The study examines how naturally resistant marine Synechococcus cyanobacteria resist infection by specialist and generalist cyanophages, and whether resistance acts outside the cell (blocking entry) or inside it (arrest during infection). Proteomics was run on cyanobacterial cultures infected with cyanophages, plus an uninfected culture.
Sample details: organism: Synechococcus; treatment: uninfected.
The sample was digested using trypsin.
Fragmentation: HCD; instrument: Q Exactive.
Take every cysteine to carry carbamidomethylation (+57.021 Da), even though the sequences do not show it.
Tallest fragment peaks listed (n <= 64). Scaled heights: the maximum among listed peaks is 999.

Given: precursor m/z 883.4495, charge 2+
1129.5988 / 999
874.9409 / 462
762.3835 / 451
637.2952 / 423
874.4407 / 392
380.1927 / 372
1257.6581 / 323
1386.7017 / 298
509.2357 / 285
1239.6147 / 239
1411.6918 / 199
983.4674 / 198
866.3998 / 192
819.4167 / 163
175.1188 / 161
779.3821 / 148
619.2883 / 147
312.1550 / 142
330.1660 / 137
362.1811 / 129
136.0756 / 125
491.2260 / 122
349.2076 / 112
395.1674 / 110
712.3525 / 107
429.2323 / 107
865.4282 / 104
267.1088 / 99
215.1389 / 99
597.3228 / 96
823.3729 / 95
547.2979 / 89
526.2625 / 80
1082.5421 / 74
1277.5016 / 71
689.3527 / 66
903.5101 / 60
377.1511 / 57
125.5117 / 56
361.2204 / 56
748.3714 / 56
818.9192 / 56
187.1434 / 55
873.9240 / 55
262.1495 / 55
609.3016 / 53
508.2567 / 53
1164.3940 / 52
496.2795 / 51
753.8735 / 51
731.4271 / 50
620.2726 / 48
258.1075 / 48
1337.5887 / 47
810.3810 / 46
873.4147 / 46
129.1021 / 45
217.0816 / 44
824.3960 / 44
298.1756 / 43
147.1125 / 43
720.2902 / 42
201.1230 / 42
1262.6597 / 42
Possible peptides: {"EIHEQPETAALWVSR": "confident"}
PTMs: none
Chemical formula: C78H120N22O25
Calculated mass: 1764.8795 Da
Error: +2.8 ppm
Matched intensity: 61%
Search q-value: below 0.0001
Marked peaks:
* 175.1188 = y1
* 262.1495 = y2
* 361.2204 = y3
* 547.2979 = y4
* 903.5101 = y8
* 1129.5988 = y10
* 1257.6581 = y11
* 1386.7017 = y12
* 762.3835 = y13 2+
* 818.9192 = y14 2+
* 380.1927 = b3
* 509.2357 = b4
* 637.2952 = b5
* 753.8735 = y13-NH3 2+
* 362.1811 = b3-H2O
* 491.2260 = b4-H2O
* 619.2883 = b5-H2O
* 620.2726 = b5-NH3
* 215.1389 = a2
* 609.3016 = a5
* 874.4407 = precursor-H2O 2+
* 874.9409 = precursor-NH3 2+
* 258.1075 = internal EQ
* 267.1088 = internal HE
* 395.1674 = internal HEQ